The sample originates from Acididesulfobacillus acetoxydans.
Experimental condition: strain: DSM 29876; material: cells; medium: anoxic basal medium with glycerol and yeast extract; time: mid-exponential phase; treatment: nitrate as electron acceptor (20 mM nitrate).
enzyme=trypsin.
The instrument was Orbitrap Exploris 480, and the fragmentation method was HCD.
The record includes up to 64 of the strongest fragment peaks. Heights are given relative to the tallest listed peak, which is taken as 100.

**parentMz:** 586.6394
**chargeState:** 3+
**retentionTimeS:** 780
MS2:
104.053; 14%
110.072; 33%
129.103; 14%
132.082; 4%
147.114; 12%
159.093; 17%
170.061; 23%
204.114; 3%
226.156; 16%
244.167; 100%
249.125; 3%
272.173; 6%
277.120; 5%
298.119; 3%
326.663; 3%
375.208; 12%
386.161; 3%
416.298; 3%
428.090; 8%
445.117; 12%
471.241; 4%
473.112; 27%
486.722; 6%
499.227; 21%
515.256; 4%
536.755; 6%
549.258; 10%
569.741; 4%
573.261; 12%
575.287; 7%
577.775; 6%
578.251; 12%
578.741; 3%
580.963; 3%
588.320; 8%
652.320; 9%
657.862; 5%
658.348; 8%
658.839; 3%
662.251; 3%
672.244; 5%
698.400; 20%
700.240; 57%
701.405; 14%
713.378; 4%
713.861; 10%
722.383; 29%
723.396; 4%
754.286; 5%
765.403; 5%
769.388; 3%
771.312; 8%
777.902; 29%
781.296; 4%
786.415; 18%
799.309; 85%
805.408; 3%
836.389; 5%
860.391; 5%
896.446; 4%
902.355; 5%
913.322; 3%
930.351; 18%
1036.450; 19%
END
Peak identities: 129.103 is y1-H2O, 147.114 is y1, 159.093 is immonium W, 298.119 is b2-NH3, 416.298 is y3, 580.963 is precursor-NH3^3, 657.862 is y10^2, 713.378 is y11-H2O^2, 713.861 is y11-NH3^2, 722.383 is y11^2, 777.902 is y12-NH3^2, 786.415 is y12^2
Top hit: WQENQERIEEIRK
Confidence: 0.90
Modified residues: none; Matched intensity: 18%; Bonds covered: 5 of 12; Organism: Acididesulfobacillus acetoxydans